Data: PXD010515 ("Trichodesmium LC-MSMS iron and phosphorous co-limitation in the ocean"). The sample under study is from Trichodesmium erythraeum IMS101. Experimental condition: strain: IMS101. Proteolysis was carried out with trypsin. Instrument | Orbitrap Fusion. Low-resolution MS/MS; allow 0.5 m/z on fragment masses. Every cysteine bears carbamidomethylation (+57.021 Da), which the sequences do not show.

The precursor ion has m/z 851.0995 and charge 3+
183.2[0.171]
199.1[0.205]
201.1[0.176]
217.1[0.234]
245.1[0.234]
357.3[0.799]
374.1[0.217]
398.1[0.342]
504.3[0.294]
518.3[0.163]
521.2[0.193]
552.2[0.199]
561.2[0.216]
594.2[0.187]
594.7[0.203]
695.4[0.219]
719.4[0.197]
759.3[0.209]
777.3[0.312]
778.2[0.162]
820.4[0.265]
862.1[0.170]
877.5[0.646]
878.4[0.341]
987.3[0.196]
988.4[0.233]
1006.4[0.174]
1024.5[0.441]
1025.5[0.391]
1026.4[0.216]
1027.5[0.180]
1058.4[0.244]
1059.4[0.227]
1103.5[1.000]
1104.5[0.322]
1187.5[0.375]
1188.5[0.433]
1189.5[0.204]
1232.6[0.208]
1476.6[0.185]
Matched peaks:
357.3,y3
877.5,y8
1024.5,y9 or b19++
1187.5,b11
878.4,y8 M+1
777.3,b7
504.3,y4
820.4,y7
1058.4,b10
561.2,a5
759.3,b7-H2O
594.7,b11++
719.4,y6
987.3,b9
778.2,b7 M+1
Best match: NSSYHSTPLAELNLFGTSQFPLK - 0.90
Theoretical neutral mass: 2550.2755 Da
Precursor error: +0.5 ppm
Share of listed intensity explained: 43%
Cleavages seen: 9 of 22
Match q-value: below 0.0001
Source protein: SMP-30/Gluconolaconase/LRE-like region (Tery_1771, Q114P3)
Measured neutral mass: 2550.277 Da
Order not fixed by the main ion series: N1-T7, P8-L9, L12-F15, S18-Q19, P21-K23